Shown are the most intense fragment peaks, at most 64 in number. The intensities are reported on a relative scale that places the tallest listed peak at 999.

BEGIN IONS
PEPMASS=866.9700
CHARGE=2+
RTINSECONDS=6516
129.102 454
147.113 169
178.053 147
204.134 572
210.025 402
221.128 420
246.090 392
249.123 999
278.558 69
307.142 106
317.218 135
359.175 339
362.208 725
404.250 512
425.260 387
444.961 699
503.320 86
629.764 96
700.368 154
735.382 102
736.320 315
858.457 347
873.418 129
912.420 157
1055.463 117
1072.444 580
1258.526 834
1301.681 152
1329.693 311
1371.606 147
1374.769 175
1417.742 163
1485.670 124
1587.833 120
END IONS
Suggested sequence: NMIEQTRPFLVSLGK
Estimated confidence: 0.99
Competing matches: n/a
Modifications: none | Explained intensity: 34% | Backbone bonds with an ion: 8 of 14
Fragment matches:
129.102	y1-H2O
147.113	y1
204.134	y2
246.090	b2
317.218	y3
359.175	b3
404.250	y4
503.320	y5
858.457	p-NH3++
873.418	b7
1329.693	b11
1374.769	y12

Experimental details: The sample was obtained from Caenorhabditis elegans. Recorded for this sample: material: whole worms; extract: tryptic digest of worm lysate. Enzyme used for proteolysis: trypsin. Acquired on Q Exactive.